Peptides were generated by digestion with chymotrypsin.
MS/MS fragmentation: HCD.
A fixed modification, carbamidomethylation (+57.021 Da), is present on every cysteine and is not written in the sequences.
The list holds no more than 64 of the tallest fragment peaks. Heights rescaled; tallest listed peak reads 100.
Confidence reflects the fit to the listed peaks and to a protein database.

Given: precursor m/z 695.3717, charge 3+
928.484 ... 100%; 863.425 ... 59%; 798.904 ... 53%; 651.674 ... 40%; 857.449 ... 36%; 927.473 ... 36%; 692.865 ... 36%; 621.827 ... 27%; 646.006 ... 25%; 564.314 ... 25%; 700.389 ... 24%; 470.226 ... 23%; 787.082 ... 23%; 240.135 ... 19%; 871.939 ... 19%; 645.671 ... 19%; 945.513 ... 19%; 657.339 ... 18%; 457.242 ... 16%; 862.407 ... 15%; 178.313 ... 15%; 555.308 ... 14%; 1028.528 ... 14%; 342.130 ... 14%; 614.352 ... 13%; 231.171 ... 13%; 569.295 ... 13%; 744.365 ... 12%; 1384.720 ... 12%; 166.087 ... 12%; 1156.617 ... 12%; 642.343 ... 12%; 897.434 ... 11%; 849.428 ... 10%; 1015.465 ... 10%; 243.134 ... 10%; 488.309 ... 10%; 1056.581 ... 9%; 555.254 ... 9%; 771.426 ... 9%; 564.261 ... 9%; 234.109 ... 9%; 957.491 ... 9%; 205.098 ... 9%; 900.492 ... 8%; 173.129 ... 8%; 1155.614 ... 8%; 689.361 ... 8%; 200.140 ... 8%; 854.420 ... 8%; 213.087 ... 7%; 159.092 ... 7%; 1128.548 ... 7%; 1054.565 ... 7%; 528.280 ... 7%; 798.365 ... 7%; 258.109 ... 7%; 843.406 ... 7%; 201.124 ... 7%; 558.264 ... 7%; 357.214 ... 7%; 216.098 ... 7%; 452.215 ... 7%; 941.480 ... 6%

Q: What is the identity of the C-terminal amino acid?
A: Leucine or isoleucine, L/I.

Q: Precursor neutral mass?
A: Result 2083.093 Da; calc: (m/z − 1.00728) × 3.

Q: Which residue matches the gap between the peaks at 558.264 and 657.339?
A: The interval measures 99.075 and matches valine (V), residue mass 99.068.

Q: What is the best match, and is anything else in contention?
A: AAGSRDVSLAKADAAPDEKVL
Confidence: 99%
Close rivals: none close

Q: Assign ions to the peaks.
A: 231.171 (y2); 488.309 (y4); 700.389 (y6); 771.426 (y7); 957.491 (y9); 1028.528 (y10); 1156.617 (y11); 558.264 (b6); 657.339 (b7); 744.365 (b8); 857.449 (b9); 928.484 (b10); 1056.581 (b11); 564.314 (b12(2+)); 621.827 (b13(2+)); 1384.720 (b15); 692.865 (b15(2+)); 798.904 (b17(2+)); 863.425 (b18(2+)); 927.473 (b19(2+)); 555.308 (b12-H2O(2+)); 854.420 (b18-H2O(2+)); 900.492 (a10); 173.129 (internal-SL-CO); 200.140 (internal-AK); 201.124 (internal-SL); 213.087 (internal-PD); 216.098 (internal-AGS); 240.135 (internal-AAP); 258.109 (internal-ADA); 342.130 (internal-PDE); 357.214 (internal-EKV); 470.226 (internal-PDEK); 569.295 (internal-PDEKV)

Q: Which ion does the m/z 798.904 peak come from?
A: Peak at m/z 798.904, assigned b17(2+): the first 17 residues (AAGSRDVSLAKADAAPD), charge 2+.

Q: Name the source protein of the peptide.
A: Polymeric immunoglobulin receptor (PIGR, P01833), residues 567 to 587.